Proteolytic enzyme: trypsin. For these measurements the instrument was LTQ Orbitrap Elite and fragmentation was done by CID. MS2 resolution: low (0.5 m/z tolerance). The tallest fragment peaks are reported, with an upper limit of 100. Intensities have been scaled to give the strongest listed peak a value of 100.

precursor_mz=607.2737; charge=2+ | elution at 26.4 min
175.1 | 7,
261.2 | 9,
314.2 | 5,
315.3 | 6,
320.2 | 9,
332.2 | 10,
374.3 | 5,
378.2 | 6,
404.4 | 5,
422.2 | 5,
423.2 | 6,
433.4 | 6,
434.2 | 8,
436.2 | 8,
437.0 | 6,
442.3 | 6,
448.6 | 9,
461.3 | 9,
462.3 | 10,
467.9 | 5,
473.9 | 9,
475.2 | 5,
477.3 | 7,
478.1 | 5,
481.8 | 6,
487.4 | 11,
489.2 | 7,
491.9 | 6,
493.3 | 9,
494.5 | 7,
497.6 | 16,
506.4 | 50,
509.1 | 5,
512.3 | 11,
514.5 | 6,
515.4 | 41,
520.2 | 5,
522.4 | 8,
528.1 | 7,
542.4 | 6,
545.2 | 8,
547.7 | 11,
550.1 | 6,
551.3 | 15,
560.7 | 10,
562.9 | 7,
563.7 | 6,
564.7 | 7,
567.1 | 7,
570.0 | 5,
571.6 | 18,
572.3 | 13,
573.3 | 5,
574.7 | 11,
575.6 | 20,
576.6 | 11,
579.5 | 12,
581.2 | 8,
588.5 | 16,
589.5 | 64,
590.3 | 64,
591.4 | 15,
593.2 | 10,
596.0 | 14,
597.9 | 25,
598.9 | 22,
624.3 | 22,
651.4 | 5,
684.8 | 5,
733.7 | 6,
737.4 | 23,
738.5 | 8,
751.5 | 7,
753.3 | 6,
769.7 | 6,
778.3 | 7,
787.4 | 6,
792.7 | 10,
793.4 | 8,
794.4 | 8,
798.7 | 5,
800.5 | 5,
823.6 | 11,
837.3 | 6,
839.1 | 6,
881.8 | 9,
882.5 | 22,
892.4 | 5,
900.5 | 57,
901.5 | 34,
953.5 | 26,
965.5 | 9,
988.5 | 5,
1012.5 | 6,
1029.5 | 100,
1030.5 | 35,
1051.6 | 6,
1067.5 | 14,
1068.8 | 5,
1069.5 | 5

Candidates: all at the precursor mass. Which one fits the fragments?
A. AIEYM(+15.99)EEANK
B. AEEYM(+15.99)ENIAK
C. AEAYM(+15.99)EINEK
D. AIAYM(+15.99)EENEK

Choose A, AIEYM(+15.99)EEANK. Ion types: b and y; matched: 16 for A, 6 for B, 2 for C and 4 for D.

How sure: confident, 99%
Fragment matches: y2 (261.2), y3-NH3 (315.3), y3 (332.2), y4 (461.3), b4 (477.3), y8-H2O++ (506.4), y8++ (515.4), y5 (590.3), y5 13C (591.4), b5 (624.3), y6 (737.4), y6 13C (738.5), b6 (753.3), b7 (882.5), y7 (900.5), y7 13C (901.5), b8 (953.5), y8-NH3 (1012.5), y8 (1029.5), y8 13C (1030.5), b9 (1067.5)